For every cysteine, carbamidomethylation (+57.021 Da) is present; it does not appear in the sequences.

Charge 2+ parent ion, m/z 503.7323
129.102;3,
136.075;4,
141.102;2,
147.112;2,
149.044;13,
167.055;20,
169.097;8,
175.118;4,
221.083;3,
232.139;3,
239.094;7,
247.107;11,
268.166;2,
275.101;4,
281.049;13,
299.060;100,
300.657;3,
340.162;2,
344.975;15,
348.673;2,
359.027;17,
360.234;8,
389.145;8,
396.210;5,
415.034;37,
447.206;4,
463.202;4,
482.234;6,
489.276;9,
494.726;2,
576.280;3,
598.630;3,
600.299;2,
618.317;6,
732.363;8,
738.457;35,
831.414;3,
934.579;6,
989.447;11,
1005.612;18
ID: (pyro)-QYNEEGRK
Estimated confidence: firm, 99%
Formula: C42H63N13O16; Theoretical neutral mass: 1005.4516 Da; Intensity explained: 17%; Protein: Heterogeneous nuclear ribonucleoprotein U-like protein 1 (HNRNPUL1, Q9BUJ2); Location: 593-600; Order not fixed by the main ion series: Q1-Y2, G6-R7
Fragment matches:
- y(1)-H2O, 129.10
- Imm-Y, 136.08
- y(1), 147.11
- a(2), 247.11
- b(2), 275.10
- y(5)-H2O²⁺, 300.66
- y(3), 360.23
- b(3), 389.15
- y(4), 489.28
- precursor-H2O²⁺, 494.73
- y(5), 618.32
- y(6), 732.36

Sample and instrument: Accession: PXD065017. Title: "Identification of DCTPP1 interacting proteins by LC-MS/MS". Taxon: Homo sapiens. The sample: strain: HTR-8/SVneo; material: cell lysate; treatment: anti-HA immunoprecipitation; extract: anti-HA immunoprecipitate, in-gel tryptic digest. Proteins were subjected to digestion with trypsin. Note that the instrument was Orbitrap Eclipse. Fragment peaks have been charge-reduced to 1+ wherever their charge could be determined.